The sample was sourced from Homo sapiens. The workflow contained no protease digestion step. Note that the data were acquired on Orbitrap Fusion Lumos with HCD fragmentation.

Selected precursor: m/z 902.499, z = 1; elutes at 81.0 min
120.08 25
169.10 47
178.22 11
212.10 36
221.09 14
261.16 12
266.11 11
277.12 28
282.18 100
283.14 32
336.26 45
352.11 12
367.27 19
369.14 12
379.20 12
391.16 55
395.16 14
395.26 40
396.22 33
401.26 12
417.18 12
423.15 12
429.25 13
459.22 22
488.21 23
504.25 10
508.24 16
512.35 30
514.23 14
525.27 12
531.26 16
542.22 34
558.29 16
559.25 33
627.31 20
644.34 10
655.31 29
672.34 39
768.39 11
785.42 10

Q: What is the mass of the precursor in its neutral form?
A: From (m/z − 1.00728) × 1 we get 901.492 Da.

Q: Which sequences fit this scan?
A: FENPALLV, probability 0.99

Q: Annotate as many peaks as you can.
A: 120.08 [immonium F], 277.12 [b2], 282.18 [PAL internal], 283.14 [NPA internal], 391.16 [b3], 395.26 [PALL internal], 396.22 [NPAL internal], 488.21 [b4], 512.35 [y5], 531.26 [a5], 542.22 [b5-17], 559.25 [b5], 644.34 [a6], 655.31 [b6-17], 672.34 [b6], 768.39 [b7-17], 785.42 [b7]